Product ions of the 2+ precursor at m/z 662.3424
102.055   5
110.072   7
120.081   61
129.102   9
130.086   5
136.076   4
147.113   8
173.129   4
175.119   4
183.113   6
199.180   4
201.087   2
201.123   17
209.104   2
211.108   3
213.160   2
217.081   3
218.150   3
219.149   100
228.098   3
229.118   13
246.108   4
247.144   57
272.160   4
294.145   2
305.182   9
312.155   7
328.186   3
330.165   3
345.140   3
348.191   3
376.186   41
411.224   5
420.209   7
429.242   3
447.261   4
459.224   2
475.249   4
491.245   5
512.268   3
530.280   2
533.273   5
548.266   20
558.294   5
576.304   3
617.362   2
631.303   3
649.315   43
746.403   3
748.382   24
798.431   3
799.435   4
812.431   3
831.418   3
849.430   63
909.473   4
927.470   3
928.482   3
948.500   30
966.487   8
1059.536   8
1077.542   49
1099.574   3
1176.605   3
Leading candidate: FVEVTVTGADSAK (high)
PTMs: none
Elemental formula: C58H94N14O21
Matched intensity: 85%
Cleavages seen: 12 of 12
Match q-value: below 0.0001
Protein: Arginine biosynthesis bifunctional protein ArgJ (argJ, A0ABX6EEW3)
Residues: 292-304
Precursor neutral mass: 1322.670 Da
Explained peaks: immonium E (102.055) | immonium F (120.081) | y(1)-H2O (129.102) | y(1)-NH3 (130.086) | y(1) (147.113) | y(2)-NH3 (201.123) | internal-VE-H2O (211.108) | y(2) (218.150) | a(2) (219.149) | internal-VE (229.118) | b(2) (247.144) | y(3) (305.182) | internal-EVT-H2O (312.155) | internal-VEV (328.186) | internal-EVT (330.165) | internal-TGAD (345.140) | a(3) (348.191) | b(3) (376.186) | y(4) (420.209) | a(4) (447.261) | b(4) (475.249) | y(5) (491.245) | y(6) (548.266) | b(5)-H2O (558.294) | b(5) (576.304) | y(7)-H2O (631.303) | y(7) (649.315) | y(8) (748.382) | y(9)-H2O (831.418) | y(9) (849.430) | y(10) (948.500) | y(11)-H2O (1059.536) | y(11) (1077.542) | y(12) (1176.605)

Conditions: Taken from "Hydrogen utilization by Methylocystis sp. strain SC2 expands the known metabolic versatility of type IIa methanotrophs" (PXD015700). Organism of origin: Methylocystis hydrogenophila. Conditions of this sample: strain: SC2; material: cells. Proteolysis was carried out with trypsin. The instrument used was Q Exactive.